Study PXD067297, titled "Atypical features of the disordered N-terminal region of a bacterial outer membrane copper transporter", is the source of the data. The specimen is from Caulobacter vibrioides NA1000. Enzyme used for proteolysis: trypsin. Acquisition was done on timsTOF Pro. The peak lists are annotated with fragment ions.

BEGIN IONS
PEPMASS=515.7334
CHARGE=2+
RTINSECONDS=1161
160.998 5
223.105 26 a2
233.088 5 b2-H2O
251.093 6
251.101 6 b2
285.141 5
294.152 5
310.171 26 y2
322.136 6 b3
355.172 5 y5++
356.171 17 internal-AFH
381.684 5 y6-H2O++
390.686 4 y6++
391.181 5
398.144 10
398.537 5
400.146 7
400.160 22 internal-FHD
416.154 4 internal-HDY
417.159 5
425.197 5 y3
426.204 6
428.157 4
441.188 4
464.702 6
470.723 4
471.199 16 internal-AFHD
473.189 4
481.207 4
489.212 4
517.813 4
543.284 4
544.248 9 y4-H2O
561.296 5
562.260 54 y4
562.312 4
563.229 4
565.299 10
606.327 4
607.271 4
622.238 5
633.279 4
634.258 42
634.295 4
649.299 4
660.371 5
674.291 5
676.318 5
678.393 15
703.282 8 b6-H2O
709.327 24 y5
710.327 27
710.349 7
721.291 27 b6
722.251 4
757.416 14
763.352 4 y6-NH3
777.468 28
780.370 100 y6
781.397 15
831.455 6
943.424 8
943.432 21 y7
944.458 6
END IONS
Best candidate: SYAFHDYK
Conf.: 99%
Mods: none
Chemical formula: C49H63N11O14
Mass error: -3.2 ppm
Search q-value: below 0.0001
Precursor neutral mass: 1029.452 Da
Order not fixed by the main ion series: Y7-K8